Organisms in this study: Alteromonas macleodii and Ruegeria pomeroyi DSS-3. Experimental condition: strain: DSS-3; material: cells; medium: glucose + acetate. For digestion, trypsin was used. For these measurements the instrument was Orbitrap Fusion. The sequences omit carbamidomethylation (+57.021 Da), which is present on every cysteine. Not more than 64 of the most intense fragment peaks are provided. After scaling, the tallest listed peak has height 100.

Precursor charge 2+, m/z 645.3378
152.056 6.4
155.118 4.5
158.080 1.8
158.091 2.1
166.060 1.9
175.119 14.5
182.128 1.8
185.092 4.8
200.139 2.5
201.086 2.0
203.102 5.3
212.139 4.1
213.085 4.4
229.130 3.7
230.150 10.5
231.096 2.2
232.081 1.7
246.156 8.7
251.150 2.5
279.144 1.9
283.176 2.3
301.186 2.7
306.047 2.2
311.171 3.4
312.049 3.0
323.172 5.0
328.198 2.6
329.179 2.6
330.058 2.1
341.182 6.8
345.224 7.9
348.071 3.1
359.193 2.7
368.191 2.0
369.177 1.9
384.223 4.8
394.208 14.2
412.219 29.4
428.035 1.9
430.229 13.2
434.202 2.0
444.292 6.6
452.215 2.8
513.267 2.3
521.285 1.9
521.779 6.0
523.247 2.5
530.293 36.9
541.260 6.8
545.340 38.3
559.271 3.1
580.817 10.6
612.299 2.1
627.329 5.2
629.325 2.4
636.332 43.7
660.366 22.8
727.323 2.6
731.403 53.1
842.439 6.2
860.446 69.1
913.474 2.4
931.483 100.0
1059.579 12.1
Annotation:
  158.091 y1-NH3
  175.119 y1
  200.139 int. KA
  201.086 int. AE
  203.102 a2
  212.139 int. TK-H2O
  213.085 b2-H2O
  229.130 y2-NH3
  230.150 int. TK
  231.096 b2
  246.156 y2
  283.176 int. TKA-H2O
  301.186 int. TKA
  311.171 int. KAE-H2O
  328.198 y3-NH3
  329.179 int. KAE
  341.182 b3-H2O
  345.224 y3
  359.193 b3
  412.219 b4-H2O
  430.229 b4
  444.292 y4
  521.285 y10-H2O^2
  521.779 y10-NH3^2
  530.293 y10^2
  541.260 b5-H2O
  545.340 y5
  559.271 b5
  580.817 y11^2
  612.299 b6-H2O
  636.332 p-H2O^2
  660.366 y6
  727.323 b7-H2O
  731.403 y7
  842.439 y8-H2O
  860.446 y8
  913.474 y9-H2O
  931.483 y9
  1059.579 y10
Possible identities:
#1 ETKAEADTVVAR [very high]
Formula: C53H92N16O21; Precursor error: -1.0 ppm; Share of listed intensity explained: 87%; Bond coverage: 11 of 11; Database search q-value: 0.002; Cleavage: one end was not made by the enzyme; Residues whose order the peaks leave open: none